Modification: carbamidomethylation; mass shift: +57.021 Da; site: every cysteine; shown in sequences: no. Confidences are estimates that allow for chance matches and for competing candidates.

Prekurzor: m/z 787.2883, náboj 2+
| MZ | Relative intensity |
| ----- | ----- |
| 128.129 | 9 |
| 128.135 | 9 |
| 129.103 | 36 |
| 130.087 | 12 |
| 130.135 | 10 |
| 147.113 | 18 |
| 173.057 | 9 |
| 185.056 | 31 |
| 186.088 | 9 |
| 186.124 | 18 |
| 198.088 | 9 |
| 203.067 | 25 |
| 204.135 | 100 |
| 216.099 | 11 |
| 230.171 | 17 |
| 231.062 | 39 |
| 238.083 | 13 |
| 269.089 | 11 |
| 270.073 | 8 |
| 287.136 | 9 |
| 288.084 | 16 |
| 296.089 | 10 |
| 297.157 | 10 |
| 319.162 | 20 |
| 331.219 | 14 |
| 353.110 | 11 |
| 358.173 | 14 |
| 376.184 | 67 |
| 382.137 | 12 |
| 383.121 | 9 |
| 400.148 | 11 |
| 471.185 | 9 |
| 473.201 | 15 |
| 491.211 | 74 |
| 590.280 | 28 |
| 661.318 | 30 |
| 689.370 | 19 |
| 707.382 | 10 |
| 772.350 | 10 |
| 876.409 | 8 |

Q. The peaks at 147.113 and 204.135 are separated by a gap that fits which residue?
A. gap=57.022; residue=glycine (G); residue mass=57.021

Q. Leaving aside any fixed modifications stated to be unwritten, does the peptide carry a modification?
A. Yes, record phosphorylation on S5.

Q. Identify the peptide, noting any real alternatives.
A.
1. DDGQS[Phospho]DSQAVDGDGK | 95%
2. DDGQSDS[Phospho]QAVDGDGK | 5%
The fragments leave the site open.

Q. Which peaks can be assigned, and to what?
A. 204.14 [y2], 491.21 [y5], 376.18 [y4], 231.06 [b2], 129.10 [y1-H2O], 661.32 [y7], 590.28 [y6], 203.07 [a2], 319.16 [y3], 186.12 [y2-H2O], 147.11 [y1], 288.08 [b3], 473.20 [y5-H2O], 358.17 [y4-H2O], 130.09 [y1-NH3], 216.10 [int SQ], 772.35 [y8-NH3], 173.06 [int DG], 186.09 [int GQ], 198.09 [int SQ-H2O], 287.14 [int SQA], 876.41 [y9], 270.07 [b3-H2O]

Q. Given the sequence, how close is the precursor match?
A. The calculated value is m/z 787.2861, and the resulting error is +2.8 ppm.